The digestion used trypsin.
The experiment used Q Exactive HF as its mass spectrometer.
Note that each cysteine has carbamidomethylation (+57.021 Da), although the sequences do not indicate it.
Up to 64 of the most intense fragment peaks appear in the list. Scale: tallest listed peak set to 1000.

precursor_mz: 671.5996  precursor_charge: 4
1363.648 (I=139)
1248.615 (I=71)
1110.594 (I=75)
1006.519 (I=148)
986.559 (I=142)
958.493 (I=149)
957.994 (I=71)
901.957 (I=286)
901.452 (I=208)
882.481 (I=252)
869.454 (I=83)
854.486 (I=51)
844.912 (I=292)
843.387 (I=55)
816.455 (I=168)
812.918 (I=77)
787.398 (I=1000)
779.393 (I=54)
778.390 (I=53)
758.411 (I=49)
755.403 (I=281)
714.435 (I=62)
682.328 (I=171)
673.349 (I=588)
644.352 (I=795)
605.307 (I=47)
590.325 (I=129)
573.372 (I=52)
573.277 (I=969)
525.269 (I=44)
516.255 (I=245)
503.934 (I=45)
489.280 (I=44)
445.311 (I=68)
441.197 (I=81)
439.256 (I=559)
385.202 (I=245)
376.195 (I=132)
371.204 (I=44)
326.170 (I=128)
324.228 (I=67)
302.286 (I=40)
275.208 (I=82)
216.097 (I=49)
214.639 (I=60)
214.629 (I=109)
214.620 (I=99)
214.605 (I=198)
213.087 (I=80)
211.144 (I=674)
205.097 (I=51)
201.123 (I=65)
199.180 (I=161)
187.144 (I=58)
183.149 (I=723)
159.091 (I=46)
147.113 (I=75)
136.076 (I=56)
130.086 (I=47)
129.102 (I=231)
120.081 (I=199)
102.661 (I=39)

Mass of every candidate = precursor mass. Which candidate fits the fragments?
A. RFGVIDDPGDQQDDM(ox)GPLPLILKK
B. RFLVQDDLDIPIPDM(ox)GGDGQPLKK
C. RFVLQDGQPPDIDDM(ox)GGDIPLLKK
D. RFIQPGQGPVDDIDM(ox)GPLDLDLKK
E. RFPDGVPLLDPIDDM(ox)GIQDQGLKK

Candidate E. Matching b and y ions: 2 for A, 2 for B, 2 for C, 3 for D and 20 for E.

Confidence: 0.99
Peak labels: 120.081 = imm F; 129.102 = y1-H2O; 130.086 = y1-NH3; 147.113 = y1; 183.149 = internal PL-CO; 211.144 = internal PL; 213.087 = internal PD; 275.208 = y2; 324.228 = internal PLL; 326.170 = internal LDP; 376.195 = b7-H2O²⁺; 385.202 = b7²⁺; 439.256 = internal PLLD; 441.197 = internal DPID; 445.311 = y4; 489.280 = b9-H2O²⁺; 516.255 = b4; 525.269 = y14³⁺; 573.277 = b5; 573.372 = y5; 682.328 = y12²⁺; 778.390 = y14-H2O²⁺; 787.398 = y14²⁺; 816.455 = y7; 844.912 = y15²⁺; 854.486 = a8; 869.454 = y16-CH4SO²⁺; 882.481 = b8; 901.452 = y16²⁺; 901.957 = y16²⁺ iso1; 957.994 = y17²⁺; 958.493 = y17²⁺ iso1; 986.559 = y9; 1006.519 = y18²⁺; 1110.594 = b10; 1248.615 = y11; 1363.648 = y12